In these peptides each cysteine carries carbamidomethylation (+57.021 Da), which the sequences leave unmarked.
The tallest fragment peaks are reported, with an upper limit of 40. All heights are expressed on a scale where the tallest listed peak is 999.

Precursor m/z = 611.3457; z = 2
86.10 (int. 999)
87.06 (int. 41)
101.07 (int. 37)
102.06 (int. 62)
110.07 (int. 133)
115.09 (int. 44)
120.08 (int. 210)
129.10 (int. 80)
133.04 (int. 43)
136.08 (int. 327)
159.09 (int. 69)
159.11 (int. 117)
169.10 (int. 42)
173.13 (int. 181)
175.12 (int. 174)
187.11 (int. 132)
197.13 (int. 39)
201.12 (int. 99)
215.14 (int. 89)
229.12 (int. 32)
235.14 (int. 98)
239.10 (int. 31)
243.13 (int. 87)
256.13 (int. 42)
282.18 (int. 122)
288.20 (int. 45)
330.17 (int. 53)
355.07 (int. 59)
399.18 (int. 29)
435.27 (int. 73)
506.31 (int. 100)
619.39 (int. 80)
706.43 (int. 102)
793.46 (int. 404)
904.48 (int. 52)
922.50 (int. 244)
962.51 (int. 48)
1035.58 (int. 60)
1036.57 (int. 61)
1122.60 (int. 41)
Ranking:
* VSLESSLAFIR, 99%
Molecular formula: C55H92N14O17 | Theoretical neutral mass: 1220.6765 Da | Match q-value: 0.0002 | Protein: VWFD domain-containing protein (RRG08_004071, A0AAE1D2V4) | Protein positions: 2827-2837 | Precursor neutral mass: 1220.677 Da
Annotated peaks: 175.12 is y1 +R | 288.20 is y2 +I | 435.27 is y3 +F | 506.31 is y4 +A | 619.39 is y5 +L | 706.43 is y6 +S | 793.46 is y7 +S | 922.50 is y8 +E | 1035.58 is y9 +L | 1122.60 is y10 +S | 187.11 is b2 +VS | 904.48 is y8-18 | 169.10 is b2-18 | 282.18 is b3-18 | 159.11 is a2 | 173.13 is internal SL-28 | 201.12 is internal SL | 215.14 is internal LE-28 | 243.13 is internal LE | 330.17 is internal SLE | 86.10 is immonium L/I | 102.06 is immonium E | 120.08 is immonium F | 1036.57 is y9 iso1

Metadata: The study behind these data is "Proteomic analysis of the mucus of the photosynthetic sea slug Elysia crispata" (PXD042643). The biological material was derived from Elysia crispata. Recorded for this sample: material: mucus; time: adult. Proteins were subjected to digestion with trypsin. Fragmentation was carried out by HCD, with Q Exactive as the instrument.